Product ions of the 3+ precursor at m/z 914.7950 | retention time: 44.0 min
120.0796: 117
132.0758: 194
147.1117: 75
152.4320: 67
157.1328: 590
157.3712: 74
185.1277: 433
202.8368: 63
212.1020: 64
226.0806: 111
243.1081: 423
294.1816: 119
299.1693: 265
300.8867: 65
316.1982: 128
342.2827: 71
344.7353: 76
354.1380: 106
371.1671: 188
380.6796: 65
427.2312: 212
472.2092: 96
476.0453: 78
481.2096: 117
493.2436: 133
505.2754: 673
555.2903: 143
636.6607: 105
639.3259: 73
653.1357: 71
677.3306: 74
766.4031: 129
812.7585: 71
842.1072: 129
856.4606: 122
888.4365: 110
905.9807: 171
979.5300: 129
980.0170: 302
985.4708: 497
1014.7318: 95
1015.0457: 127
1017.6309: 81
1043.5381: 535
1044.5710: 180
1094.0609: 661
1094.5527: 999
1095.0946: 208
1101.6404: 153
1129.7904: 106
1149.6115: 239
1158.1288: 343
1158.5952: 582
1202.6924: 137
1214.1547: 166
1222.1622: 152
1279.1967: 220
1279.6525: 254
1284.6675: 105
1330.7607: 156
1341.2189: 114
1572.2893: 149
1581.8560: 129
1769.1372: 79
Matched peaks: 147.1117 = y1+ | 294.1816 = y2+ | 505.2754 = y4+ | 677.3306 = y6+ | 888.4365 = y8+ | 985.4708 = y9+ | 493.2436 = y9++ | 905.9807 = y16++ | 1015.0457 = y18++ | 1043.5381 = y19++ | 1094.0609 = y20++ | 1158.5952 = y21++ | 1279.6525 = y23++ | 185.1277 = b2+ | 299.1693 = b3+ | 427.2312 = b4+ | 157.1328 = a2+ | 212.1020 = internal-PN | 243.1081 = internal-NQ | 120.0796 = immonium F
Peptide: AINQQ(deam)TGAFVEISRQLPPNGDPNFK, probability 80%; or AINQQTGAFVEISRQLPPNGDPNFK isolated at M+1, probability 15%
The 1 Da shift has two readings: isotope or deamidation.
Protein: Far upstream element-binding protein 2 (KHSRP, Q92945); Protein's organism: Homo sapiens; Neutral mass: 2741.363 Da

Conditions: organism=Homo sapiens. The peptides result from digestion with trypsin. Fragmentation used: HCD.